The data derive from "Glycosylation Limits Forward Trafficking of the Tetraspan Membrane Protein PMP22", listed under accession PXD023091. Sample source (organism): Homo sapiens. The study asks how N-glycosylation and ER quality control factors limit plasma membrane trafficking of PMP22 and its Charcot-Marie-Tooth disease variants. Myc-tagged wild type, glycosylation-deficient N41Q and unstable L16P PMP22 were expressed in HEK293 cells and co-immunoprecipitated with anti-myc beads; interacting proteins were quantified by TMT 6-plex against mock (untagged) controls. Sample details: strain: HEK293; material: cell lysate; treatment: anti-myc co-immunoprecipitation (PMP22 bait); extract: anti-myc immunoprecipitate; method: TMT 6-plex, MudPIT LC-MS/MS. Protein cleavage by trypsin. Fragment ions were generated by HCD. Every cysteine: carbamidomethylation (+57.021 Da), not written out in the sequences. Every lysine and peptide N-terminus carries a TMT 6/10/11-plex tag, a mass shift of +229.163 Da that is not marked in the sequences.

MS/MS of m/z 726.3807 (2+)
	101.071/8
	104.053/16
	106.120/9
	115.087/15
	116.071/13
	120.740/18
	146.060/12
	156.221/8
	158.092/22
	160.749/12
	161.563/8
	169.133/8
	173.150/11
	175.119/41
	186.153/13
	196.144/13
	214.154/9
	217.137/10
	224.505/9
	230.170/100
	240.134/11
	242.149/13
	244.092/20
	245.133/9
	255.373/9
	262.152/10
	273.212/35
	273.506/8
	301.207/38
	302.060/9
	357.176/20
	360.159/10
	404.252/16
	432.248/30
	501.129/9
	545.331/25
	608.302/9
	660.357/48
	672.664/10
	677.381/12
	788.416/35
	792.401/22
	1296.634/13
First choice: AMLDQLMGTSR
Confidence: almost certain, 99%
Monoisotopic mass: 1450.7475 Da
Mass error: -0.5 ppm
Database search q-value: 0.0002
Protein's organism: Homo sapiens
Precursor neutral mass: 1450.747 Da
Order not shown by the fragments: L6-T9
Ions assigned: 101.071 imm(Q), 104.053 imm(M), 158.092 y1-17, 175.119 y1, 214.154 int. QL-28, 217.137 int. ML-28, 230.170 cleaved tag, 242.149 int. QL, 244.092 int. DQ, 245.133 int. ML, 262.152 y2, 273.212 a1, 301.207 b1, 357.176 int. LDQ, 360.159 int. MLD, 404.252 a2, 432.248 b2, 545.331 b3, 660.357 b4, 788.416 b5, 792.401 y7